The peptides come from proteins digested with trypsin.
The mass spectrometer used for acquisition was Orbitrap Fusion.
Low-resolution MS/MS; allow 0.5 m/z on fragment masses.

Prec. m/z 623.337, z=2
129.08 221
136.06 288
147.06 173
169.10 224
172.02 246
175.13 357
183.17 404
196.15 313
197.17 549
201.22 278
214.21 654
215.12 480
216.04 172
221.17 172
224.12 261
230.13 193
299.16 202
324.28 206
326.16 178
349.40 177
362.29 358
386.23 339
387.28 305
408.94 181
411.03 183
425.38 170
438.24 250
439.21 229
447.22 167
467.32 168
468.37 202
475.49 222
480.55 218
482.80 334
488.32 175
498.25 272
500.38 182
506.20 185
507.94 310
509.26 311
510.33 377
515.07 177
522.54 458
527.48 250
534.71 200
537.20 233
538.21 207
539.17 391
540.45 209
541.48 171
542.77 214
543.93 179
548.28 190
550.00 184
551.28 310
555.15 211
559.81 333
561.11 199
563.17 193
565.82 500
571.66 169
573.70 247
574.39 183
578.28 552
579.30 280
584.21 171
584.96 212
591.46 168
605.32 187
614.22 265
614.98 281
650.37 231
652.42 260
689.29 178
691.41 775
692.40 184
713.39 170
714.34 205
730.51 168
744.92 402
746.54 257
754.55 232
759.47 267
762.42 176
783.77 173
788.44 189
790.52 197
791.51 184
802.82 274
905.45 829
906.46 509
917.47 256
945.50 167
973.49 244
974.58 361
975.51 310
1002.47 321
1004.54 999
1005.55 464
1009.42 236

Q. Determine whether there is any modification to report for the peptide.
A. None to report.

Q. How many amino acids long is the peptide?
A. 11 residues in total.

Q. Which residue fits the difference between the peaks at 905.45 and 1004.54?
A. The gap equals 99.09 and corresponds to valine (V), which has a residue mass of 99.07.

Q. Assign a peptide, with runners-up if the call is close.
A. QIVDVISESQK (99%)

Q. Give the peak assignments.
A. 147.06 y1 +K; 362.29 y3 +SQ; 578.28 y5 +SE; 691.41 y6 +I; 790.52 y7 +V; 905.45 y8 +D; 1004.54 y9 +V; 129.08 y1-18; 224.12 b2-18; 324.28 b3-17; 438.24 b4-18; 650.37 b6-18; 214.21 a2; 579.30 y5 isotope; 692.40 y6 isotope; 906.46 y8 isotope; 1005.55 y9 isotope